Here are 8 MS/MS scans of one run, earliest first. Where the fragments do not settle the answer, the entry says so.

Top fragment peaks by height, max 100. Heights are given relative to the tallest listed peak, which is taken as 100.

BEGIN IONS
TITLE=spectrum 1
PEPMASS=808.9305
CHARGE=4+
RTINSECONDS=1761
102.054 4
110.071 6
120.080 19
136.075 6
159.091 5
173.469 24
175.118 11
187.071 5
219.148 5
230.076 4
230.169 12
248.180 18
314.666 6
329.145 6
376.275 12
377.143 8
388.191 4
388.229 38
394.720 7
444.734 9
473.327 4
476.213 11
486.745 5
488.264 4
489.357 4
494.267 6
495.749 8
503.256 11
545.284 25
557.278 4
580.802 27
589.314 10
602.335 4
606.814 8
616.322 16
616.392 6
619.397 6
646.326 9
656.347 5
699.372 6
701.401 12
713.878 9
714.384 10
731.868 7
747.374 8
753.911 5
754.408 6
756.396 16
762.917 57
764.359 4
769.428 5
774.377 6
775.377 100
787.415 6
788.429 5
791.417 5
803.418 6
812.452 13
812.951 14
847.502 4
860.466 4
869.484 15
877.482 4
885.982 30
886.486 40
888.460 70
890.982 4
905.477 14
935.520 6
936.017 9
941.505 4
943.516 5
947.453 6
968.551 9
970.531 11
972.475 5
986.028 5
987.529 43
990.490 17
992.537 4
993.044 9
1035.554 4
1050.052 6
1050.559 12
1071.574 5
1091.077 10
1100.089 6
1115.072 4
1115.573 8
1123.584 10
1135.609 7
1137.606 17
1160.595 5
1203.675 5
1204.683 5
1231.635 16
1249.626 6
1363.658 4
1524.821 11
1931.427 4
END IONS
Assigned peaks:
| m/z | ion |
|---|---|
| 102.054 | imm(E) |
| 110.071 | imm(H) |
| 120.080 | imm(F) |
| 187.071 | int(GE) |
| 230.076 | int(DN) |
| 230.169 | cleaved tag |
| 329.145 | int(DNV) |
| 377.143 | int(FDN) |
| 476.213 | int(VFDN) |
| 488.264 | b3 |
| 589.314 | b4 |
| 602.335 | y12²⁺ |
| 646.326 | b5 |
| 714.384 | y14²⁺ |
| 747.374 | a6 |
| 753.911 | y15-H2O²⁺ |
| 754.408 | y15-NH3²⁺ |
| 762.917 | y15²⁺ |
| 775.377 | b6 |
| 812.452 | y16²⁺ |
| 812.951 | y16²⁺+i |
| 860.466 | a7 |
| 877.482 | y17-NH3²⁺ |
| 885.982 | y17²⁺ |
| 886.486 | y17²⁺+i |
| 888.460 | b7 |
| 935.520 | y18²⁺ |
| 936.017 | y18²⁺+i |
| 987.529 | b8 |
| 992.537 | y19²⁺ |
| 993.044 | y19²⁺+i |
| 1050.052 | y20²⁺ |
| 1050.559 | y20²⁺+i |
| 1115.072 | y21-NH3²⁺ |
| 1115.573 | y21-NH3²⁺+i |
| 1123.584 | y21²⁺ |
| 1203.675 | y12 |
| 1204.683 | y12+i |
| 1249.626 | b10 |
| 1363.658 | b11 |
| 1524.821 | y15 |
Likeliest peptide: (tmt)-GSNTGELVFDNVFVPHSHVLGPVNGGVRV, 0.99
PTMs: a TMT 6/10/11-plex tag on the N-terminus
Precursor error: -1.9 ppm
Matched intensity: 53%

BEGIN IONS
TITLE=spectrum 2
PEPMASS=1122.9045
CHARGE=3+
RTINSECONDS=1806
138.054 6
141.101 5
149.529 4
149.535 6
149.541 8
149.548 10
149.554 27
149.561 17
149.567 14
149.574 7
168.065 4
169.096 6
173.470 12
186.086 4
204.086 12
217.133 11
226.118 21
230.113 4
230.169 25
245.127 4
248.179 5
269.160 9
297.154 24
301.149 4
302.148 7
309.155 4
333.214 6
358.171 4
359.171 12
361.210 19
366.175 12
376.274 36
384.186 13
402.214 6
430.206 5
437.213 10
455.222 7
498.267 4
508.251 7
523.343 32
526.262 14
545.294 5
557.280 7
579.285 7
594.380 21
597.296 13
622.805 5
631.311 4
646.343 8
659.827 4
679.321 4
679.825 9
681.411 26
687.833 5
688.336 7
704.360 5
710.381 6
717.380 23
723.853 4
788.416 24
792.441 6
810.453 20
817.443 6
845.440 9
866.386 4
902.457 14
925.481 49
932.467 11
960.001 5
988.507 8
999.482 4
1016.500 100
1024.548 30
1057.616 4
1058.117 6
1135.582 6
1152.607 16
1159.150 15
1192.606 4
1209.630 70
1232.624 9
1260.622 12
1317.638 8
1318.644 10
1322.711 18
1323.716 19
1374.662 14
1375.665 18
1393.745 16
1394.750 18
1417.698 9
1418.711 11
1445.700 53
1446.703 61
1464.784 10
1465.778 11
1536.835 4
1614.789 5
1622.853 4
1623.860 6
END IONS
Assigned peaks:
| m/z | ion |
|---|---|
| 141.101 | int(AP-CO) |
| 169.096 | int(AP) |
| 186.086 | int(GQ) |
| 217.133 | int(PF-CO) |
| 226.118 | int(GAP) |
| 230.113 | int(ASA) |
| 230.169 | cleaved tag |
| 245.127 | int(PF) |
| 297.154 | int(GAPA) |
| 301.149 | int(TAAG) |
| 302.148 | int(PFG) |
| 333.214 | a1 |
| 359.171 | int(NPF) |
| 361.210 | b1 |
| 376.274 | y1 |
| 384.186 | int(PAGAS) |
| 430.206 | int(PFGGA) |
| 455.222 | int(PAGASA) |
| 523.343 | y2 |
| 545.294 | b3 |
| 594.380 | y3 |
| 646.343 | b4 |
| 681.411 | y4 |
| 717.380 | b5 |
| 788.416 | b6 |
| 792.441 | y5-H2O |
| 810.453 | y5 |
| 817.443 | a7 |
| 845.440 | b7 |
| 902.457 | b8 |
| 925.481 | y6 |
| 960.001 | y18²⁺ |
| 988.507 | a9 |
| 999.482 | b9-NH3 |
| 1016.500 | b9 |
| 1024.548 | y7 |
| 1135.582 | y8-NH3 |
| 1152.607 | y8 |
| 1192.606 | y9-NH3 |
| 1209.630 | y9 |
| 1232.624 | a11 |
| 1260.622 | b11 |
| 1317.638 | b12 |
| 1318.644 | b12+i |
| 1322.711 | y10 |
| 1323.716 | y10+i |
| 1374.662 | b13 |
| 1375.665 | b13+i |
| 1393.745 | y11 |
| 1394.750 | y11+i |
| 1417.698 | a14 |
| 1418.711 | a14+i |
| 1445.700 | b14 |
| 1446.703 | b14+i |
| 1464.784 | y12 |
| 1465.778 | y12+i |
| 1622.853 | y14 |
| 1623.860 | y14+i |
Likeliest peptide: (tmt)-MPSTAAGGNPFGGAPAGASAAALGQVDESAFK(tmt) with an M+3 precursor, 0.99
PTMs: a TMT 6/10/11-plex tag on the N-terminus and a TMT 6/10/11-plex tag on K32
Matched intensity: 75%

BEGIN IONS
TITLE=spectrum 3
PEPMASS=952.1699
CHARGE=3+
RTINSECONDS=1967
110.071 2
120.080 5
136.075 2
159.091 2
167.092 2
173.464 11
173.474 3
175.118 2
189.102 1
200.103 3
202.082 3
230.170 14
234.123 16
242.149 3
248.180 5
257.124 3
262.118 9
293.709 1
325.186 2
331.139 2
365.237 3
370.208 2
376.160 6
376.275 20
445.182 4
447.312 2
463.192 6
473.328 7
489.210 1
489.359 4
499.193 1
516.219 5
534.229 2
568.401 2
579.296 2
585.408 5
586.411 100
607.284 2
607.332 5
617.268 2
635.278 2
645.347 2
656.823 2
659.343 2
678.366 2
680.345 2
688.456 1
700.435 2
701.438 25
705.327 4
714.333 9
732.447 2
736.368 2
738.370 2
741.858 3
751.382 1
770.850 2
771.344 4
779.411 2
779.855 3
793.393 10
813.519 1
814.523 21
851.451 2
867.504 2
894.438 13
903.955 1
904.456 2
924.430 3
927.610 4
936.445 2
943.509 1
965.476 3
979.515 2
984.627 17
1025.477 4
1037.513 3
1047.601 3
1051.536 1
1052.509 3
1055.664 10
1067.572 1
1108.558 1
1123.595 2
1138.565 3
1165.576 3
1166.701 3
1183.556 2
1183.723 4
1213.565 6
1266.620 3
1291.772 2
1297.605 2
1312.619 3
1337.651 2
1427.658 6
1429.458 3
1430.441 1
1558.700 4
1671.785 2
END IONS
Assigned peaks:
| m/z | ion |
|---|---|
| 120.080 | imm(F) |
| 136.075 | imm(Y) |
| 200.103 | int(QA) |
| 202.082 | int(NS) |
| 230.170 | cleaved tag |
| 234.123 | int(FN-CO) |
| 242.149 | int(IQ) |
| 257.124 | int(QAG) |
| 262.118 | int(FN) |
| 293.709 | y3²⁺ |
| 370.208 | int(IQAG) |
| 376.275 | y1 |
| 489.359 | y2 |
| 568.401 | y3-H2O |
| 586.411 | y3 |
| 701.438 | y4 |
| 814.523 | y5 |
| 927.610 | y6 |
| 984.627 | y7 |
| 1055.664 | y8 |
| 1166.701 | y9-NH3 |
| 1183.723 | y9 |
| 1213.565 | b9 |
| 1427.658 | b11 |
| 1558.700 | b12 |
| 1671.785 | b13 |
Likeliest peptide: (tmt)-GFNSATGE(cam)YVDMIQAGILDPLK(tmt), 0.60

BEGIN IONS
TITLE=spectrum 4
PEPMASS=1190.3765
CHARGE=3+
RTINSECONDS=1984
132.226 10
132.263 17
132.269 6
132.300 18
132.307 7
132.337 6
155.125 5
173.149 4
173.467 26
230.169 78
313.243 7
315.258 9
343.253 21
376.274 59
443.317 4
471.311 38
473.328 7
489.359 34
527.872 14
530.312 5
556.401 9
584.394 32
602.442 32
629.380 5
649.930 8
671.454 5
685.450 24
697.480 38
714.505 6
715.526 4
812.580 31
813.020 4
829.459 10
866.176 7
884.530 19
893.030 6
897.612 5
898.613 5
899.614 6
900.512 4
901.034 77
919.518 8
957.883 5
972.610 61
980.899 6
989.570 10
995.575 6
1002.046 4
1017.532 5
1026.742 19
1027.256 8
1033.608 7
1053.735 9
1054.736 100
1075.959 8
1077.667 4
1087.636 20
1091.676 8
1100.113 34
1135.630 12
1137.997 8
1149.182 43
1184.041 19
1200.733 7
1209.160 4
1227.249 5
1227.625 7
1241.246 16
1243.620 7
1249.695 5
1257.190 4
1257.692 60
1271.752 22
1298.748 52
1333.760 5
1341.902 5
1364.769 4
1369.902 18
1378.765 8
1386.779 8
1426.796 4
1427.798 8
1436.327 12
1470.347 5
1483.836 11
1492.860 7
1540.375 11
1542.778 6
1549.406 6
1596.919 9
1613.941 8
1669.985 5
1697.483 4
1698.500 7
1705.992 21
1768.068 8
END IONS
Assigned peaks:
| m/z | ion |
|---|---|
| 230.169 | cleaved tag |
| 315.258 | a1 |
| 343.253 | b1 |
| 376.274 | y1 |
| 443.317 | a2 |
| 471.311 | b2 |
| 489.359 | y2 |
| 527.872 | b5²⁺ |
| 530.312 | int(DGK(tmt)) |
| 556.401 | a3 |
| 584.394 | b3 |
| 602.442 | y3 |
| 649.930 | b7²⁺ |
| 685.450 | b8²⁺ |
| 697.480 | b4 |
| 715.526 | y4 |
| 812.580 | y5 |
| 884.530 | b11²⁺ |
| 901.034 | y12²⁺ |
| 972.610 | y6 |
| 995.575 | y20³⁺ |
| 1026.742 | a5 |
| 1054.736 | b5 |
| 1075.959 | y22³⁺ |
| 1087.636 | y7 |
| 1091.676 | b13²⁺ |
| 1100.113 | y15²⁺ |
| 1135.630 | y16²⁺ |
| 1149.182 | b14²⁺ |
| 1184.041 | prec-H2O³⁺ |
| 1209.160 | y17²⁺ |
| 1241.246 | b16²⁺ |
| 1257.692 | y18²⁺ |
| 1271.752 | y9 |
| 1298.748 | b17²⁺ |
| 1341.902 | a8 |
| 1369.902 | b8 |
| 1378.765 | b18²⁺ |
| 1386.779 | y10 |
| 1427.798 | y19-NH3²⁺ |
| 1436.327 | y19²⁺ |
| 1483.836 | b20²⁺ |
| 1492.860 | y20²⁺ |
| 1540.375 | b21²⁺ |
| 1549.406 | y21²⁺ |
| 1596.919 | b22²⁺ |
| 1768.068 | b11 |
Likeliest peptide: (tmt)-LQILK(tmt)PFAPWDGK(tmt)DAIDC(cam)PILIK(tmt) with an M+1 precursor, 0.99
PTMs: a TMT 6/10/11-plex tag on the N-terminus, a TMT 6/10/11-plex tag on K5, a TMT 6/10/11-plex tag on K13, carbamidomethylation on C18 and a TMT 6/10/11-plex tag on K23
Matched intensity: 76%

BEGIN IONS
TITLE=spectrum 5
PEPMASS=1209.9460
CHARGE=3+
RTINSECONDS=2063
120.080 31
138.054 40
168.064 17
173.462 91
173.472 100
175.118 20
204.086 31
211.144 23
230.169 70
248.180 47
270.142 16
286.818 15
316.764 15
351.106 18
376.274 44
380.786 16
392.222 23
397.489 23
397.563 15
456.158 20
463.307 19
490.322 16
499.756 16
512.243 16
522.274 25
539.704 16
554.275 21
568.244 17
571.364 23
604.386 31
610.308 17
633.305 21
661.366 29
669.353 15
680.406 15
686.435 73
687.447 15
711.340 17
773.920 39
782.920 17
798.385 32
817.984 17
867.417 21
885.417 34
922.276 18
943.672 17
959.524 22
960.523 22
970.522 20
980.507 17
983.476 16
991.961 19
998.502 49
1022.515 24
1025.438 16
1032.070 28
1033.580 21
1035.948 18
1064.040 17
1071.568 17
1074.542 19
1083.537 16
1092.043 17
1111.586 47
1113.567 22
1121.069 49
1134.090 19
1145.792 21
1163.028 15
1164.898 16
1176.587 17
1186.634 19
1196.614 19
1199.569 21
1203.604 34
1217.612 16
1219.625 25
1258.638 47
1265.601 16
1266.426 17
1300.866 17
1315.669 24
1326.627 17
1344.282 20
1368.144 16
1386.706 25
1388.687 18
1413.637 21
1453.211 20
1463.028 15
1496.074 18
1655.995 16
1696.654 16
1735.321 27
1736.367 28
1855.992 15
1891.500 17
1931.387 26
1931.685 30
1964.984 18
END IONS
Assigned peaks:
| m/z | ion |
|---|---|
| 120.080 | imm(F) |
| 175.118 | y1 |
| 230.169 | cleaved tag |
| 270.142 | int(PTA) |
| 522.274 | b2 |
| 661.366 | y6 |
| 773.920 | y12²⁺ |
| 798.385 | b4 |
| 885.417 | b5 |
| 959.524 | y9 |
| 960.523 | y9+i |
| 998.502 | b6 |
| 1064.040 | y17-NH3²⁺ |
| 1074.542 | y10 |
| 1111.586 | b7 |
| 1121.069 | y18²⁺ |
| 1176.587 | y19-NH3²⁺ |
| 1203.604 | prec-H2O³⁺ |
| 1219.625 | b16²⁺ |
| 1258.638 | b8 |
| 1386.706 | b9 |
Likeliest peptide: (tmt)-EYFESILFQPTAYFDK(tmt)DDNAIGQLTSR with an M+1 precursor, 0.90; (tmt)-EYFESILFQ(deam)PTAYFDK(tmt)DDNAIGQLTSR, 0.05
A deamidated peptide is hard to tell from a heavier isotope of the unmodified one.
PTMs: a TMT 6/10/11-plex tag on the N-terminus and a TMT 6/10/11-plex tag on K16
Matched intensity: 27%

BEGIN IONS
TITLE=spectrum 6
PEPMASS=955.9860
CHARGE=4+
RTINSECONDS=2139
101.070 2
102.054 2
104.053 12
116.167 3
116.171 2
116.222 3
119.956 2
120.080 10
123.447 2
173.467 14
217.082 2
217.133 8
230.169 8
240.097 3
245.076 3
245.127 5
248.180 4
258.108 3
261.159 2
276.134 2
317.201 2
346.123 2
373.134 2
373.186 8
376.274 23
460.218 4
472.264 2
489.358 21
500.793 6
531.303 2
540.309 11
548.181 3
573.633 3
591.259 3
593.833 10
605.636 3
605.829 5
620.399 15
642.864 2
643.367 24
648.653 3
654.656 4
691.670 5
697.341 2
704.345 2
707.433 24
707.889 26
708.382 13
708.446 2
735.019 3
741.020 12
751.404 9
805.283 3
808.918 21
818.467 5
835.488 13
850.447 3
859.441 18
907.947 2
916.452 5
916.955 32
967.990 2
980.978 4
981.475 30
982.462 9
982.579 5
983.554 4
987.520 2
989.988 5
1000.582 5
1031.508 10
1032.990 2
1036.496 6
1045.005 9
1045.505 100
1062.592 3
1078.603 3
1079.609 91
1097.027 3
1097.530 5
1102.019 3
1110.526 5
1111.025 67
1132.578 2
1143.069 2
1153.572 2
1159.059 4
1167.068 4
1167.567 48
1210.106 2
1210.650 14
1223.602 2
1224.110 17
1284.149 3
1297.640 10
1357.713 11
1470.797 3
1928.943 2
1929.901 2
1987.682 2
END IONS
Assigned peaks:
| m/z | ion |
|---|---|
| 101.070 | imm(Q) |
| 102.054 | imm(E) |
| 104.053 | imm(M) |
| 120.080 | imm(F) |
| 217.082 | int(ES) |
| 217.133 | int(PF-CO) |
| 230.169 | cleaved tag |
| 240.097 | int(EQ-H2O) |
| 245.076 | int(DE) |
| 245.127 | int(PF) |
| 258.108 | int(EQ) |
| 261.159 | int(LF) |
| 276.134 | int(FQ) |
| 317.201 | b1 |
| 346.123 | int(TDE) |
| 373.134 | int(DEQ) |
| 373.186 | int(PFQ) |
| 376.274 | y1 |
| 460.218 | int(PFQS) |
| 489.358 | y2 |
| 500.793 | b5²⁺ |
| 531.303 | y7-H2O²⁺ |
| 540.309 | y7²⁺ |
| 591.259 | int(PFQSM) |
| 593.833 | b6²⁺ |
| 620.399 | y3 |
| 643.367 | b7²⁺ |
| 704.345 | int(PFQSML) |
| 707.433 | y4 |
| 707.889 | b8²⁺ |
| 751.404 | b9²⁺ |
| 808.918 | b10²⁺ |
| 818.467 | y5-NH3 |
| 835.488 | y5 |
| 859.441 | b11²⁺ |
| 907.947 | b12-H2O²⁺ |
| 916.955 | b12²⁺ |
| 981.475 | b13²⁺ |
| 983.554 | b5-NH3 |
| 1000.582 | b5 |
| 1036.496 | b14-H2O²⁺ |
| 1045.505 | b14²⁺ |
| 1062.592 | y7-NH3 |
| 1079.609 | y7 |
| 1102.019 | b15-H2O²⁺ |
| 1111.025 | b15²⁺ |
| 1159.059 | b16-NH3²⁺ |
| 1167.567 | b16²⁺ |
| 1224.110 | b17²⁺ |
| 1297.640 | b18²⁺ |
Likeliest peptide: (tmt)-SPNK(tmt)DWVESDTDEQMLLFM(ox)PFQSMLK(tmt) with an M+1 precursor, 0.50; (tmt)-SPNK(tmt)DWVESDTDEQM(ox)LLFMPFQSMLK(tmt) with an M+1 precursor, 0.50
These differ only in where the modification sits.

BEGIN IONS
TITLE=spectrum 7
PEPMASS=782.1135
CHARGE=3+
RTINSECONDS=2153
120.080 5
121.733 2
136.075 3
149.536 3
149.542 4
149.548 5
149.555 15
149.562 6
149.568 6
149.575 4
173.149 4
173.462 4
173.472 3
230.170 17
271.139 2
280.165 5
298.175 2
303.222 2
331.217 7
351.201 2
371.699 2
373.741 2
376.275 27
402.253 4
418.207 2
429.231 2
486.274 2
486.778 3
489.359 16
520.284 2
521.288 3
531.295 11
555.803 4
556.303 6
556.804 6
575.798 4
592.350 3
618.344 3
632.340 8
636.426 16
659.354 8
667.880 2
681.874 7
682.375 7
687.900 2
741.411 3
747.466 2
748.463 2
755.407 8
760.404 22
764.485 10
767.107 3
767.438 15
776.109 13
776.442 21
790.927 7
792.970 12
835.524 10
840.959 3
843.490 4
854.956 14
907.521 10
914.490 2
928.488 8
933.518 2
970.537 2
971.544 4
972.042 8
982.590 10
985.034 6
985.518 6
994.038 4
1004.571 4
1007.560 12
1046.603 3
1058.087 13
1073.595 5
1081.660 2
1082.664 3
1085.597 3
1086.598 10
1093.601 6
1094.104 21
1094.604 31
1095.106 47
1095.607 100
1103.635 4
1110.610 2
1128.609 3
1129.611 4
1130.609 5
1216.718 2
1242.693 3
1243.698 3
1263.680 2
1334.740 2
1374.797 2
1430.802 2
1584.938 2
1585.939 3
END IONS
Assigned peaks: none
Likeliest peptide: not identified

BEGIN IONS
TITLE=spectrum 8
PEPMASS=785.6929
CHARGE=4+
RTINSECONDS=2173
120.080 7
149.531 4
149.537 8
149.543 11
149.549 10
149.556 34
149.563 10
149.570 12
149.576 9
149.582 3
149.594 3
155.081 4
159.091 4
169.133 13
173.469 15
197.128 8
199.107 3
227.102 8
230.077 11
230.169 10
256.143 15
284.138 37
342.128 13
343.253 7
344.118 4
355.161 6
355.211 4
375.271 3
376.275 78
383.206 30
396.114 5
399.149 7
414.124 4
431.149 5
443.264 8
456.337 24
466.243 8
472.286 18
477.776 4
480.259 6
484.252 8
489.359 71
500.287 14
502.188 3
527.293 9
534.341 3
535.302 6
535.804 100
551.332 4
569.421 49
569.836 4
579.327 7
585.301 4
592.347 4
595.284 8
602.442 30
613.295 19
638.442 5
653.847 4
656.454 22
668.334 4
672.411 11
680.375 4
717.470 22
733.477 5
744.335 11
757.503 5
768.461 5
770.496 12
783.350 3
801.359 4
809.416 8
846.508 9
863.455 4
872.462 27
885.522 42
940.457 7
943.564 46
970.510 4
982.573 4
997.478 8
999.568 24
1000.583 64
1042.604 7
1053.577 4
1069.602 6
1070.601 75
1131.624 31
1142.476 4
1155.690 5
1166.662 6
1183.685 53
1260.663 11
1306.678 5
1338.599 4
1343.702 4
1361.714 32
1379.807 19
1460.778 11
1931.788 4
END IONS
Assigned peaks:
| m/z | ion |
|---|---|
| 155.081 | int(GP) |
| 159.091 | imm(W) |
| 169.133 | int(PV-CO) |
| 197.128 | int(PV) |
| 199.107 | int(PE-CO) |
| 227.102 | int(PE) |
| 230.077 | int(ND) |
| 230.169 | cleaved tag |
| 342.128 | int(PED) |
| 343.253 | b1 |
| 344.118 | int(NDN) |
| 376.275 | y1 |
| 399.149 | int(GPED) |
| 431.149 | int(SNDN) |
| 456.337 | b2 |
| 472.286 | y6²⁺ |
| 489.359 | y2 |
| 569.421 | b3 |
| 602.442 | y3 |
| 638.442 | b4-H2O |
| 656.454 | b4 |
| 717.470 | y4 |
| 770.496 | b5 |
| 846.508 | y5 |
| 885.522 | b6 |
| 943.564 | y6 |
| 982.573 | y7-H2O |
| 999.568 | b7 |
| 1000.583 | y7 |
| 1042.604 | a8 |
| 1053.577 | b8-NH3 |
| 1070.601 | b8 |
| 1131.624 | y8 |
| 1155.690 | a9 |
| 1166.662 | b9-NH3 |
| 1183.685 | b9 |
| 1260.663 | y9 |
| 1343.702 | y10-H2O |
| 1361.714 | y10 |
| 1379.807 | b11 |
| 1460.778 | y11 |
Likeliest peptide: (tmt)-IILSNDNALPVPW(ox)VTEMGPEDLLK(tmt) with an M+1 precursor, 0.75; (tmt)-IILSNDNALP(ox)VPWVTEMGPEDLLK(tmt) with an M+1 precursor, 0.10; (tmt)-IILSNDNALPVP(ox)WVTEMGPEDLLK(tmt) with an M+1 precursor, 0.05
These differ only in where the modification sits.

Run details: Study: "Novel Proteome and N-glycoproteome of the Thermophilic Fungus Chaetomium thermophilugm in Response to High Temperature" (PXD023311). Sample organism: Thermochaetoides thermophila. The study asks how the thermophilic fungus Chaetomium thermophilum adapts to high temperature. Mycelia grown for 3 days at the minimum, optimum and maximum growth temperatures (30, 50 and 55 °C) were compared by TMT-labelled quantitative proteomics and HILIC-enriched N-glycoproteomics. Recorded for this sample: strain: CGMCC 3.17990; material: mycelium; medium: CCM medium; time: 3 days growth; temperature: 30, 50 and 55 °C mixed in one TMT set; fraction: 8. Proteolytic enzyme: trypsin. The mass spectrometer used was Q Exactive Plus, with HCD as the fragmentation method.